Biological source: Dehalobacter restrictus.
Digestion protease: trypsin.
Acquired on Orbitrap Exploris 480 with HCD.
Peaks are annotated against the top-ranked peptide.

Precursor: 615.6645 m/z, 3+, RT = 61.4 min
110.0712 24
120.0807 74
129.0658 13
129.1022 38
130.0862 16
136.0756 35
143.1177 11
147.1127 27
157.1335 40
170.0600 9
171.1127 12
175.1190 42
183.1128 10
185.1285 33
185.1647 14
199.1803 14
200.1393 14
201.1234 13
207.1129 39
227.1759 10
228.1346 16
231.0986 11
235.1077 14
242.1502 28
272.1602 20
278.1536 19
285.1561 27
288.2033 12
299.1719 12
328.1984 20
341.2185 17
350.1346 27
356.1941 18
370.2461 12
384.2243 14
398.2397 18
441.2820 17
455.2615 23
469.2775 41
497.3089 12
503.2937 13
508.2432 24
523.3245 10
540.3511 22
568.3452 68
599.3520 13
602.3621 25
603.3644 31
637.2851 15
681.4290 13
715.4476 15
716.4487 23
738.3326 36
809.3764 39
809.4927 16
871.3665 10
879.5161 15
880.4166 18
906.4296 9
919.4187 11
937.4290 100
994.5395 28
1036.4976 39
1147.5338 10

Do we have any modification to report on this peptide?
No, nothing to report.

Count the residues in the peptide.
Length: 19 residues.

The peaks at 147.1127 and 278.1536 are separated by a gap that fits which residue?
Gap 131.0409: methionine (M), residue mass 131.0405.

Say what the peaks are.
147.1127: y1 +K, 278.1536: y2 +M, 508.2432: y4 +TE, 637.2851: y5 +E, 738.3326: y6 +T, 809.3764: y7 +A, 937.4290: y9 +GA, 1036.4976: y10 +V, 185.1285: b2 +LA, 242.1502: b3 +G, 299.1719: b4 +G, 398.2397: b5 +V, 469.2775: b6 +A, 568.3452: b7 +V, 681.4290: b8 +I, 809.4927: b9 +Q, 129.1022: y1-H2O, 130.0862: y1-NH3, 919.4187: y9-H2O, 1147.5338: y11-NH3, 157.1335: a2, 370.2461: a5, 441.2820: a6, 540.3511: a7, 129.0658: AG internal, 143.1177: VA-CO internal, 171.1127: VA internal, 200.1393: QV-CO internal, 228.1346: QV internal, 231.0986: TE internal, 285.1561: QVG internal, 341.2185: VIQ internal, 356.1941: QVGA internal

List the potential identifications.
LAGGVAVIQVGAATETEMK
Estimated probability: 0.99

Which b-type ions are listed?
b2, b3, b4, b5, b6, b7, b8 and b9.

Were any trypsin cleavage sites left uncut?
No missed sites.

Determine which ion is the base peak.
m/z 937.4290, ion y9, the last 9 residues (GAATETEMK), charge 1+.

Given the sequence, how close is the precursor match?
The mass error is +0.2 ppm, as the calculated m/z is 615.6644.